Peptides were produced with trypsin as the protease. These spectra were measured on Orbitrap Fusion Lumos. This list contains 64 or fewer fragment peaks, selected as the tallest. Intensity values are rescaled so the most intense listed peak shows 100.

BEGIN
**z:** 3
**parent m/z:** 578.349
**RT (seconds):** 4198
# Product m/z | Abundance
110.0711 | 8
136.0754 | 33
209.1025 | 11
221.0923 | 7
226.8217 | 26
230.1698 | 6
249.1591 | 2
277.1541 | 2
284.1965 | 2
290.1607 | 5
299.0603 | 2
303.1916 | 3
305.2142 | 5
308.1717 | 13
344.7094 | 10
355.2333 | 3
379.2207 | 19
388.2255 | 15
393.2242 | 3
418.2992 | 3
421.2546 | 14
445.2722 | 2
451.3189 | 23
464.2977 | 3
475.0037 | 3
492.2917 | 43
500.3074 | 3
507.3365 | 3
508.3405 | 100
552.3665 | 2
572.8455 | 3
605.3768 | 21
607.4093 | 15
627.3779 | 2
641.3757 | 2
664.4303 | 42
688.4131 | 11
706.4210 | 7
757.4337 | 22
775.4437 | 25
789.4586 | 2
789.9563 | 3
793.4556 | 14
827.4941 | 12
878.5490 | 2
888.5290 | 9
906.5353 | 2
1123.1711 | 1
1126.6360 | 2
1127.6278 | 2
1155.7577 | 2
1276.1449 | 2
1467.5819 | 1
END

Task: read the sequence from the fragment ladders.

The neutral mass of the precursor (m/z 578.349, 3+) is 1732.025 Da.

From the C-terminus, the y series, with water plus one proton (19.018) as its origin:
y1 451.3189: +432.3011 = K(+304.21)
y2 508.3405: +57.0216 = G
y3 607.4093: +99.0688 = V
y4 664.4303: +57.0210 = G
y5 827.4941: +163.0638 = Y
From: last y ion; to: whole peptide (MH+); difference: 905.54 = unidentified residues

b series, read from the N-terminus, starting from a proton (1.007):
b2 209.1025: +208.0952 = tentatively A + H, order unknown
b3 308.1717: +99.0692 = V
b4 421.2546: +113.0829 = L/I
b5 492.2917: +71.0371 = A
b6 605.3768: +113.0851 = L/I
b7 706.4210: +101.0442 = T
b8 793.4556: +87.0346 = S
b9 906.5353: +113.0797 = L/I

Combined: <208.0952>VLALTSLYGVGK[TMTpro]. These steps give only the mass of each gap. Read L as L or I.

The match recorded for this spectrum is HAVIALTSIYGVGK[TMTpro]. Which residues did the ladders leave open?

HA weighs 208.096, for the gap of 208.0952.
Whole peptide: calculated 1732.021 Da, measured 1732.025.

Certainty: 0.99
Matched peaks: y2 (508.3405) | b5 (492.2917) | y4 (664.4303) | immonium Y (136.0754) | b8-H2O (775.4437) | y1 (451.3189) | b6 (605.3768) | y3 (607.4093) | b8-H2O^2 (388.2255) | b8 (793.4556) | b4 (421.2546) | b3 (308.1717) | y5 (827.4941) | b2 (209.1025) | b7-H2O (688.4131) | b7-H2O^2 (344.7094) | b9-H2O (888.5290) | immonium H (110.0711) | b7 (706.4210) | internal YG (221.0923) | tag ion (305.2142) | b3-H2O (290.1607) | b6^2 (303.1916) | internal AVIA (355.2333) | a5 (464.2977) | b9 (906.5353) | internal AVI (284.1965) | internal IY-CO (249.1591) | internal IY (277.1541) | a9 (878.5490)